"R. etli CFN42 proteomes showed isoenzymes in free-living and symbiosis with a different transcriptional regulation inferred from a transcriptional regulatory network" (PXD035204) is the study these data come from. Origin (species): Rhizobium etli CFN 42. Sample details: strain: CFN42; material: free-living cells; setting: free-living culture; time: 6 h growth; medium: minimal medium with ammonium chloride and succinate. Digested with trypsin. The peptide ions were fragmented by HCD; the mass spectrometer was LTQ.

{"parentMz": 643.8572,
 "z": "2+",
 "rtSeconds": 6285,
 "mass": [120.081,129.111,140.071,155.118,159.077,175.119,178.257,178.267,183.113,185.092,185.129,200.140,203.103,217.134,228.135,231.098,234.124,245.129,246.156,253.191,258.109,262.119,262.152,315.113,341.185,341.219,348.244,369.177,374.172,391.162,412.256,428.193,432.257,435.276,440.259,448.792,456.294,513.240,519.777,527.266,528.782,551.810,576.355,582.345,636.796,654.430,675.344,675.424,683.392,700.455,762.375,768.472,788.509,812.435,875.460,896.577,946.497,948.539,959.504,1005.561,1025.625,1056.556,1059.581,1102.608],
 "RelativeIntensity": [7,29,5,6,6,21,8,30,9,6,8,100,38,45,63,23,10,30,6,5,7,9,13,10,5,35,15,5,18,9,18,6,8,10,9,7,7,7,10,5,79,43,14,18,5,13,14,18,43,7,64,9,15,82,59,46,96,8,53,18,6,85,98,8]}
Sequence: NILALSNEAVSR - near certain, 99%
Formula: C54H95N17O19
Error: +0.6 ppm
Cleavages seen: 8 of 11
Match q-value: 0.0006
From protein: HTH-type transcriptional regulator TtuA (RHE_CH02498, Q2K7B1)
Species: Rhizobium etli
Neutral mass: 1285.700 Da
Residues whose order the peaks leave open: N1-I2, N7-E8, A9-V10
Fragment assignments: 175.119 [y1] | 200.140 [a2] | 228.135 [b2] | 262.152 [y2] | 341.219 [b3] | 412.256 [b4] | 432.257 [y4] | 675.344 [y6] | 762.375 [y7] | 875.460 [y8] | 946.497 [y9] | 1059.581 [y10]